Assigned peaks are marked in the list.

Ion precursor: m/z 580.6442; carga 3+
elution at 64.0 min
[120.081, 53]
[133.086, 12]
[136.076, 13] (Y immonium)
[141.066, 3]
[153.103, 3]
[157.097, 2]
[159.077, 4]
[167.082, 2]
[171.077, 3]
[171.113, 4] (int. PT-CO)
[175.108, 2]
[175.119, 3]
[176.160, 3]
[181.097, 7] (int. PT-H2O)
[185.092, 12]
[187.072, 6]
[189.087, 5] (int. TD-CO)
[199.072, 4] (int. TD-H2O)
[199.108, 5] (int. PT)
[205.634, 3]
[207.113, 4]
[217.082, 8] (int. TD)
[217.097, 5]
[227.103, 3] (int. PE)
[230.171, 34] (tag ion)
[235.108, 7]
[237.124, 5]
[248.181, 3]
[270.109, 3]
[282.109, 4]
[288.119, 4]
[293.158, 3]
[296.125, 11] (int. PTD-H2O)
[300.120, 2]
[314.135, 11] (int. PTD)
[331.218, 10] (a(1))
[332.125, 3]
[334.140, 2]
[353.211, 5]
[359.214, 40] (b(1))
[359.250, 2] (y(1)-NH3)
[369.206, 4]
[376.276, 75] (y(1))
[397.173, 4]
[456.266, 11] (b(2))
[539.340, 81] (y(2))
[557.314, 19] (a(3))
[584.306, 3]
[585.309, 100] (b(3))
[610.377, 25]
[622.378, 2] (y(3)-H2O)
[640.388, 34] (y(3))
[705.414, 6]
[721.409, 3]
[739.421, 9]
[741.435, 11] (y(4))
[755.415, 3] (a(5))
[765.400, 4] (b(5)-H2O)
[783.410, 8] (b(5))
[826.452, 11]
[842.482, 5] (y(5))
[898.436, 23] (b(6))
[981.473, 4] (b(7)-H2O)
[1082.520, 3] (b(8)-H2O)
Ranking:
- [+229.1629]-EPEPTDTTTYK[+229.1629] | very high
PTMs: a TMT 6/10/11-plex tag on the N-terminus and a TMT 6/10/11-plex tag on K11
Elemental formula: C71[13C]8H124N14[15N]2O27
Theoretical neutral mass: 1738.9031 Da
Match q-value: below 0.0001
Protein match: NADH dehydrogenase [ubiquinone] flavoprotein 3, mitochondrial (Ndufv3, Q8BK30)
Species: Mus musculus
Order taken from the database: P4-T5

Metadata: Sample: Mus musculus. Recorded for this sample: material: spinal cord, Triton X-100 insoluble fraction; extract: 0.5% Triton X-100 insoluble fraction. Digestion enzyme: trypsin. Data acquired on Orbitrap Fusion Lumos.